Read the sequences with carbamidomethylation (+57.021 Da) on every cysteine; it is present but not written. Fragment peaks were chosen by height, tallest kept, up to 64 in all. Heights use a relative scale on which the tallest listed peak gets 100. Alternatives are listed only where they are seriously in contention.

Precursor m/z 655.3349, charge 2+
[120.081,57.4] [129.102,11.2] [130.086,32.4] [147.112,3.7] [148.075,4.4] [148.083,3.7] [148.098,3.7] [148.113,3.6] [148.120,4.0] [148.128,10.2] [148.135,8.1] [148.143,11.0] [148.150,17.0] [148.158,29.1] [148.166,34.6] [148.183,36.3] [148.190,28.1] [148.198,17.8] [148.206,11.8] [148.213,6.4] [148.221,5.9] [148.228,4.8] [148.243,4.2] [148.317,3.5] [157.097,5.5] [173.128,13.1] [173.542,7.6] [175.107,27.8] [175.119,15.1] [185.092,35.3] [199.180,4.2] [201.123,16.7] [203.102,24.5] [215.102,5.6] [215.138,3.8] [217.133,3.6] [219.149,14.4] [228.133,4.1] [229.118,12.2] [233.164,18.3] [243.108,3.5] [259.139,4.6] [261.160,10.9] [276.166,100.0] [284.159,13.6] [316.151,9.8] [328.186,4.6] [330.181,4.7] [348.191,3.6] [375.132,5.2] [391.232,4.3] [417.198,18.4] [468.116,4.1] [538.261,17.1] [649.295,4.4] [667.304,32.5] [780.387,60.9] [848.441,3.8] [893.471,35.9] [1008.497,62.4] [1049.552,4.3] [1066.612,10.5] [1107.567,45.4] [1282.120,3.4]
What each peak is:
y1 +R	175.119
y2 +T	276.166
y4 +FD	538.261
y5 +E	667.304
y6 +L	780.387
y7 +I	893.471
y8 +D	1008.497
y9 +V	1107.567
b2 +TT	203.102
b4 +VD	417.198
y2-17	259.139
y5-18	649.295
b2-18	185.092
b3-18	284.159
a2	175.107
TV-28 internal	173.128
TV internal	201.123
VD internal	215.102
DI internal	229.118
TVD internal	316.151
VDI internal	328.186
Imm-F	120.081
Peptide matches:
* TTVDILEFDTR 99%
Mods: none; Formula: C57H92N14O21; Calculated mass: 1308.6561 Da; Backbone bonds with an ion: 8 of 10

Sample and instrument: Proteins were cut into peptides with trypsin. Acquired on Orbitrap Fusion.